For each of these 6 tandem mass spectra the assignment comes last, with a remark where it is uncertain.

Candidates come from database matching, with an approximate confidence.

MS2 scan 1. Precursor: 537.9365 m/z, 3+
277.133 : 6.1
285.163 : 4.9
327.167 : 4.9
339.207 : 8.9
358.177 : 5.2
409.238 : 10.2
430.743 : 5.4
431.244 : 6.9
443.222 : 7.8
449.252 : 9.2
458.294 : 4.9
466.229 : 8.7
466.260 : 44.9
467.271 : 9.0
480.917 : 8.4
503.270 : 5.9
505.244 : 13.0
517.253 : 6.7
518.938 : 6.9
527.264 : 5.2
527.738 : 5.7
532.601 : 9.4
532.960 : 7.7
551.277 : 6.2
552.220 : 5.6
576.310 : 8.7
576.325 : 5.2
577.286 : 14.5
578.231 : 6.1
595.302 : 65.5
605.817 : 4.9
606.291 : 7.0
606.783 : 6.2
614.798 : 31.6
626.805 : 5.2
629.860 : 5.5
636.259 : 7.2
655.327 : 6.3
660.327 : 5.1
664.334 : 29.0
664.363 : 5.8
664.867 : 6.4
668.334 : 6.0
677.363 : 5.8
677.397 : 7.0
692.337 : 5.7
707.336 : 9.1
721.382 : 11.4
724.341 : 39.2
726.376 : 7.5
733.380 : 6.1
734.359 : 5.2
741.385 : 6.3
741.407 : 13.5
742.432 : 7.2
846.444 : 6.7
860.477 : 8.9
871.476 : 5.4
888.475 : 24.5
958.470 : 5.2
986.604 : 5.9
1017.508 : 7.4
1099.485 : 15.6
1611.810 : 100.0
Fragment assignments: 285.163 [b(3)]; 358.177 [int KN(deam)GG]; 409.238 [y(3)]; 443.222 [y(12)^3]; 466.260 [y(4)]; 480.917 [y(13)^3]; 518.938 [y(14)^3]; 577.286 [y(5)-H2O]; 595.302 [y(5)]; 606.291 [y(11)-NH3^2]; 614.798 [y(11)^2]; 655.327 [y(12)-H2O^2]; 664.334 [y(12)^2]; 707.336 [y(6)-NH3]; 724.341 [y(6)]; 741.385 [b(8)]; 860.477 [a(9)]; 888.475 [b(9)]; 1017.508 [b(10)]; 1611.810 [prec]
Peptide: GNLVKN(deam)GGFEEGPHR
How sure: 0.95
PTMs: deamidation on N6; Matched intensity: 59%; Source protein: F17A17.37 protein (ATHA2-1, Q9SFB1)

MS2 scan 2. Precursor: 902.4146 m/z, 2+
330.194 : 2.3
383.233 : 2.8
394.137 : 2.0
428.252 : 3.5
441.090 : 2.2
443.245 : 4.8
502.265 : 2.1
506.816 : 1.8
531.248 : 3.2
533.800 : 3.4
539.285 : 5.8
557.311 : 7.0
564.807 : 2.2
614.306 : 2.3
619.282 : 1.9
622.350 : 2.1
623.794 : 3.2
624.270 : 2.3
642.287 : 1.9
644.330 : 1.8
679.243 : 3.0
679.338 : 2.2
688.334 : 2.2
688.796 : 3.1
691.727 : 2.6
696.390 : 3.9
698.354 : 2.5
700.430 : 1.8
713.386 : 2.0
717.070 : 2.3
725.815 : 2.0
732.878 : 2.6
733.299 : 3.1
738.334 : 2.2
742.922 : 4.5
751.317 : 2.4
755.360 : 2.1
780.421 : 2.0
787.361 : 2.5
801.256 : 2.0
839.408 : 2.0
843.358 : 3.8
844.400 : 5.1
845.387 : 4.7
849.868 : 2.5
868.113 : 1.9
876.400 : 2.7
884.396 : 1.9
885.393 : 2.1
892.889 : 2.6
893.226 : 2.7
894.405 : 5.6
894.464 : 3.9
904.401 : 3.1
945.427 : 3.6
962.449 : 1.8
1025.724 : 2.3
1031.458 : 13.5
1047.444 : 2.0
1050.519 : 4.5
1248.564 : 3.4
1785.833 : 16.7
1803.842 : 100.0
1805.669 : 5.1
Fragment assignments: 428.252 [b(5)]; 443.245 [y(4)]; 539.285 [b(6)-H2O]; 614.306 [y(6)]; 624.270 [y(13)^2]; 644.330 [b(7)]; 688.796 [y(14)^2]; 738.334 [y(15)^2]; 755.360 [b(8)-H2O]; 1031.458 [y(11)]
Peptide: AGLSVESESTGN(deam)GGNNPGR
How sure: 0.65

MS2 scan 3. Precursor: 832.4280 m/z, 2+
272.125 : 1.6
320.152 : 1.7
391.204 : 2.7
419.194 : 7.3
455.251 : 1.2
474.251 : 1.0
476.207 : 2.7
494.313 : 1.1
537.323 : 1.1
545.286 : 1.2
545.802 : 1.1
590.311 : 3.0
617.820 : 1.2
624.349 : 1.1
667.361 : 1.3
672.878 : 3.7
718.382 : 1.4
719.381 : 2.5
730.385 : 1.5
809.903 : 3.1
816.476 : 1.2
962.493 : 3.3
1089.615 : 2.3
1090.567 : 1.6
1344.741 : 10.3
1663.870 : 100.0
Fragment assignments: 272.125 [int DVG]; 391.204 [a(3)]; 419.194 [b(3)]; 476.207 [b(4)]; 545.286 [y(9)^2]; 590.311 [y(5)]; 672.878 [y(12)^2]; 730.385 [y(13)^2]; 1344.741 [y(12)]
Peptide: (cam)-FDVGVKEIEGWTAR
How sure: 0.40

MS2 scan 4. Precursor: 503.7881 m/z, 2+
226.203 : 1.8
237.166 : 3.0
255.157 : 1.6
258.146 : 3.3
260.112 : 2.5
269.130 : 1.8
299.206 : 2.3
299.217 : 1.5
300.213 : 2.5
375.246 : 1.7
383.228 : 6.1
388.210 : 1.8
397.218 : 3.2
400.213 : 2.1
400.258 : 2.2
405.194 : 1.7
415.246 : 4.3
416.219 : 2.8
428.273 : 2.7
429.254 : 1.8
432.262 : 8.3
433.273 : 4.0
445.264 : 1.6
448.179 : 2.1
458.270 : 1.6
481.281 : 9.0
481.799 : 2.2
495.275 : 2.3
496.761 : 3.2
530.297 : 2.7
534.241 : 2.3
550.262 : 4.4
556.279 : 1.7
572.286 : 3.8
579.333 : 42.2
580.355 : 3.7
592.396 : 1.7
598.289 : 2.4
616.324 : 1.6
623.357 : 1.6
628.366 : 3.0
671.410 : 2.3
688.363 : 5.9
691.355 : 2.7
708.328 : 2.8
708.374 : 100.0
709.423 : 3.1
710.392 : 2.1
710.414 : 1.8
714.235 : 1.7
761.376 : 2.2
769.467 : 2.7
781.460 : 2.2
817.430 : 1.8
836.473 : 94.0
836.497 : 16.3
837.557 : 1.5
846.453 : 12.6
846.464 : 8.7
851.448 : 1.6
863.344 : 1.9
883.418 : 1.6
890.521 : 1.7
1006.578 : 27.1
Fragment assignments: 258.146 [int KE]; 400.258 [a(3)]; 432.262 [y(4)]; 579.333 [y(5)]; 691.355 [y(6)-NH3]; 708.374 [y(6)]; 836.473 [y(7)]; 1006.578 [prec]
Peptide: (cam)-LKEFGVTR
How sure: 0.80

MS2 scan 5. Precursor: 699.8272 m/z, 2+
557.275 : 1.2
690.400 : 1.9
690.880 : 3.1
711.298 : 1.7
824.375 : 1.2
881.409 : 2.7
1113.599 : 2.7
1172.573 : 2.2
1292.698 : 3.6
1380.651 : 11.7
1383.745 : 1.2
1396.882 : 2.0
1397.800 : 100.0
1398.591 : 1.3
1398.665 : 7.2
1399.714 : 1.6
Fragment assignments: 557.275 [b(5)-H2O]; 711.298 [y(6)]; 824.375 [y(7)]; 881.409 [y(8)]; 1172.573 [y(10)]
Peptide: EPYKGIGDC(cam)FGR
How sure: 0.90
PTMs: carbamidomethylation on C9; Matched intensity: 6%

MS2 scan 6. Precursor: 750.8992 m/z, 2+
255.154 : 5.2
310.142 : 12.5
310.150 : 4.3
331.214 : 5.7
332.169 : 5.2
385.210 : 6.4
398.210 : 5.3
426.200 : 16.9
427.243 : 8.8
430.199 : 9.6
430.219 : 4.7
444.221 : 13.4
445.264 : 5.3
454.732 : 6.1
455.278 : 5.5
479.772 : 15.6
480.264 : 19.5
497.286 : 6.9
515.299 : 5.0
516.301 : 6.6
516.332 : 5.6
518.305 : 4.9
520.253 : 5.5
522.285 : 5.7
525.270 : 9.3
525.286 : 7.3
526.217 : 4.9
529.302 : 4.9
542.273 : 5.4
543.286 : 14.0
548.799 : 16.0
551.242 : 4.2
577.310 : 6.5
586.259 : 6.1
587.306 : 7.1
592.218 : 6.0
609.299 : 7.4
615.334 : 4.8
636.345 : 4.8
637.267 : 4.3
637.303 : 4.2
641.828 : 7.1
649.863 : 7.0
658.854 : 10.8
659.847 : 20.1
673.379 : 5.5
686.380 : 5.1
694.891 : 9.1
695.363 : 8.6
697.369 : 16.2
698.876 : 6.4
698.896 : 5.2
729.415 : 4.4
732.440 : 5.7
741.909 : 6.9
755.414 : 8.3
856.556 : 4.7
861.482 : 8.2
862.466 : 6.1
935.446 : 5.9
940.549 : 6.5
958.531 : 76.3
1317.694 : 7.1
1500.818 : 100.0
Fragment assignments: 426.200 [b(5)-H2O]; 444.221 [b(5)]; 479.772 [y(8)^2]; 518.305 [y(4)]; 525.270 [b(6)-H2O]; 529.302 [y(9)^2]; 543.286 [b(6)]; 615.334 [y(11)^2]; 658.854 [y(12)^2]; 732.440 [y(6)]; 741.909 [prec-H2O^2]; 861.482 [y(7)]; 958.531 [y(8)]; 1500.818 [prec]
Peptide: IASGDVPETIEGK(cam)K
How sure: 0.25
Competing matches: IASGDVPETIE(cam)GKK, probability 0.10
Positional isomers that this scan does not fully resolve.

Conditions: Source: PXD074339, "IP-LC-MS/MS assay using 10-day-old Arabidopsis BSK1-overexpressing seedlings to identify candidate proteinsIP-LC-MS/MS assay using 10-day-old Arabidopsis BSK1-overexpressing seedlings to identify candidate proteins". Taxon: Arabidopsis thaliana. The sample: material: seedlings; time: 10 days; extract: anti-GFP immunoprecipitation. Enzyme: trypsin. These are CID spectra acquired on timsTOF Pro.